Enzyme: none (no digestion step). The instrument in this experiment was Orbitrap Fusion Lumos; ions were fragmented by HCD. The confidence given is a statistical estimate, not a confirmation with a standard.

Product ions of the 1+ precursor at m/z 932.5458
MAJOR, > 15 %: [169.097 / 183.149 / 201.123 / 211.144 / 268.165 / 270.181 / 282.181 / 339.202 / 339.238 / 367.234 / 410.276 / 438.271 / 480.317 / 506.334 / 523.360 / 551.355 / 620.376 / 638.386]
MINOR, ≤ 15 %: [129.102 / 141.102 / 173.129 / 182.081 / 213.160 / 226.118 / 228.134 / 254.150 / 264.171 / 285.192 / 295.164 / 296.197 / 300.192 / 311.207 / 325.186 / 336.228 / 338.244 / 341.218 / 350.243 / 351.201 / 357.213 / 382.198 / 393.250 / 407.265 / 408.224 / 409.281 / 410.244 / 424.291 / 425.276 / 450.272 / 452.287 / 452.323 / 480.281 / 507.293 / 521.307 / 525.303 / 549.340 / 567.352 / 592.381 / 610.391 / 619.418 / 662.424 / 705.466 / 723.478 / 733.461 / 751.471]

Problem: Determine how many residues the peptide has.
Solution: A total of 9 residues.

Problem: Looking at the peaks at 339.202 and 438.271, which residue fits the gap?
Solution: The gap equals 99.069 and corresponds to valine (V), which has a residue mass of 99.068.

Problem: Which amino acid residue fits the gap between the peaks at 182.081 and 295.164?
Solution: The spacing of 113.083 matches leucine or isoleucine (L/I), whose residue mass is 113.084.

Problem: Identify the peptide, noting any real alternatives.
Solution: {"APIGVISLY": "99%"}

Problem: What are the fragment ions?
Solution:
a2 141.102
b2 169.097
y1 182.081
int(PIG) 268.165
int(IGV) 270.181
b3 282.181
y2 295.164
int(VIS) 300.192
a4 311.207
b4 339.202
int(GVIS) 357.213
int(PIGV) 367.234
y3 382.198
a5 410.276
b5 438.271
int(PIGVI) 480.317
a6 523.360
b6 551.355
int(PIGVIS) 567.352
a7 610.391
b7-H2O 620.376
b7 638.386
a8 723.478
b8-H2O 733.461
b8 751.471